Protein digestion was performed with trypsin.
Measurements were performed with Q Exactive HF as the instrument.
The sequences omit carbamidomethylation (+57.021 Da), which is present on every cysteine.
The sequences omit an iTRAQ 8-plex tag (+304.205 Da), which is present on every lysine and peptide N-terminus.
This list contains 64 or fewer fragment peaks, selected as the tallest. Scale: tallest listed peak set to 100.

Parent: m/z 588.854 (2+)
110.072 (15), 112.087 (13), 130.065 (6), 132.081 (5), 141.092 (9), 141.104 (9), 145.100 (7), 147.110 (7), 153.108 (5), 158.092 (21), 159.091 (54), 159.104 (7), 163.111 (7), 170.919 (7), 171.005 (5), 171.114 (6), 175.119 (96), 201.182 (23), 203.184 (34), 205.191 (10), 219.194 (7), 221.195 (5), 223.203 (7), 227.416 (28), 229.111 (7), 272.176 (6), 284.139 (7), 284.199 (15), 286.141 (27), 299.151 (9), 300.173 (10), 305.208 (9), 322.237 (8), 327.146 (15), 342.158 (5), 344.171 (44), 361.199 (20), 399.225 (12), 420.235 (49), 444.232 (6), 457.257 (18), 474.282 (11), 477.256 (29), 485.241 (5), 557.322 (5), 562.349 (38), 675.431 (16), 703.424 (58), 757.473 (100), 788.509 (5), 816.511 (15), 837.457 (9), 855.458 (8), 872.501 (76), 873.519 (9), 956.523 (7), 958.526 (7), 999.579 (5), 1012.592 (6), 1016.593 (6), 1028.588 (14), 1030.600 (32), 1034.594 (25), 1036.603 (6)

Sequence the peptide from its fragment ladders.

Precursor at m/z 588.854 and 2+, hence neutral mass 1175.693 Da.

Take water plus a proton (19.018) as the start and read the y series from the C-terminus:
y1 175.119: +156.101 = R
y2 361.199: +186.080 = W
y3 474.282: +113.083 = L/I
y(n) 757.473: +283.191 = residues left unassigned
Between the last y ion and the whole peptide (MH+): 419.23 = D with the terminal +304.21

Take a proton (1.007) as the start and read the b series from the N-terminus:
b1 420.235: +419.228 = D with the terminal +304.21
b2 477.256: +57.021 = G
b4 703.424: +226.168 = a gap consistent with L/I + L/I
b5 816.511: +113.087 = L/I
Mass difference, last b ion to MH+ minus H2O: 342.18 = a mass that would fit R + W

Sequence with mass gaps: DG{226.168}LWR. L = Leu or Ile.

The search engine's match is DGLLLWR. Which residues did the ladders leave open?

LL accounts for the 226.168 gap (calc. 226.168).
Peptide mass: 1175.697 Da (calculated).

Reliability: fairly high
Assignments: Imm-R-NH3 112.087, y1-NH3 158.092, Imm-W 159.091, GL internal 171.114, y1 175.119, LW-CO internal 272.176, LW internal 300.173, y2-NH3 344.171, y2 361.199, b1 420.235, y3-NH3 457.257, y3 474.282, b2 477.256, a3 562.349, a4 675.431, b4 703.424, y6 757.473, b5 816.511